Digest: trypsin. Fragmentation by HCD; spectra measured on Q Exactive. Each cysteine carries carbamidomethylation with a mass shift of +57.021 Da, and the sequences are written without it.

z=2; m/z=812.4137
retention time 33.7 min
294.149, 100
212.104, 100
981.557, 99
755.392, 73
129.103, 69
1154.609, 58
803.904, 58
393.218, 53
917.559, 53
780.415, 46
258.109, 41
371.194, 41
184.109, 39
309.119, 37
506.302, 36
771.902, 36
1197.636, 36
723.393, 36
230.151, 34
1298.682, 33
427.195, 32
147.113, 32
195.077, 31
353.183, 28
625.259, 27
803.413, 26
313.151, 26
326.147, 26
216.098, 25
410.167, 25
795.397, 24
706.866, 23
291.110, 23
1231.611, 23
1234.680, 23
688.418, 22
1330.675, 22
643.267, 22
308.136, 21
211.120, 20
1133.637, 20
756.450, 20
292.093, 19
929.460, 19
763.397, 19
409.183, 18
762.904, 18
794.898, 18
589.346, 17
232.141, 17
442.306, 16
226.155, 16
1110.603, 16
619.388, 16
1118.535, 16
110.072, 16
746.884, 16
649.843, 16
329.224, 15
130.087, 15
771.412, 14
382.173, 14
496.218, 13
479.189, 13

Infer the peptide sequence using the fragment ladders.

The precursor is at m/z 812.4137, its charge is 2+, and its neutral mass is 1622.813 Da.

Series: y; read from: C-terminus; start: water plus a proton (19.018):
y1 147.113: +128.095 = K
y2 294.149: +147.036 = M(+15.99)
y3 393.218: +99.069 = V
y4 506.302: +113.084 = L/I
y5 619.388: +113.086 = L/I
y6 756.450: +137.062 = H
y8 981.557: +225.107 = tentatively P + Q, order unknown
y9 1110.603: +129.046 = E
y10 1197.636: +87.033 = S
y11 1298.682: +101.046 = T
The last y ion falls 325.14 short of MH+, which corresponds to residues not identified by this step

b series (read from the N-terminus; start 1.007, a proton):
b2 212.104: +211.097 = tentatively N + P, order unknown
b3 326.147: +114.043 = N
b4 427.195: +101.048 = T
b6 643.267: +216.072 = tentatively D + T, or E + S, order unknown
b ion 1118.535: +475.268 = residues not identified by this step
b ion 1231.611: +113.076 = L/I
b ion 1330.675: +99.064 = V
Remainder from the last b ion to MH+ minus water: 275.13 = tentatively F + Q, or K + M(+15.99), order unknown

Combined: (211.097 Da)NTSE(225.107 Da)HLLVM(+15.99)K. These steps give only the mass of each gap. Read L as L or I.

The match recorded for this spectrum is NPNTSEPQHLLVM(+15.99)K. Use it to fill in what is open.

NP accounts for the 211.097 gap (calc. 211.096).
PQ accounts for the 225.107 gap (calc. 225.111).
Peptide mass: 1622.809 Da (calculated).

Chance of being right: 0.99
Peak assignments: 110.072 immonium H | 129.103 y1-18 | 130.087 y1-17 | 147.113 y1 | 184.109 a2 | 195.077 b2-17 | 212.104 b2 | 216.098 int. NT | 230.151 y2-64 | 294.149 y2 | 308.136 b3-18 | 309.119 b3-17 | 313.151 int. PNT | 326.147 b3 | 393.218 y3 | 409.183 b4-18 | 410.167 b4-17 | 427.195 b4 | 442.306 y4-64 | 496.218 b5-18 | 506.302 y4 | 589.346 int. PQHLL | 619.388 y5 | 625.259 b6-18 | 643.267 b6 | 649.843 y11^2 | 688.418 int. PQHLLV | 706.866 y12^2 | 723.393 y13-64^2 | 746.884 y13-17^2 | 755.392 y13^2 | 756.450 y6 | 780.415 p-64^2 | 803.413 p-18^2 | 803.904 p-17^2 | 917.559 y8-64 | 981.557 y8 | 1110.603 y9 | 1118.535 b10 | 1133.637 y10-64 | 1197.636 y10 | 1231.611 b11 | 1234.680 y11-64 | 1298.682 y11 | 1330.675 b12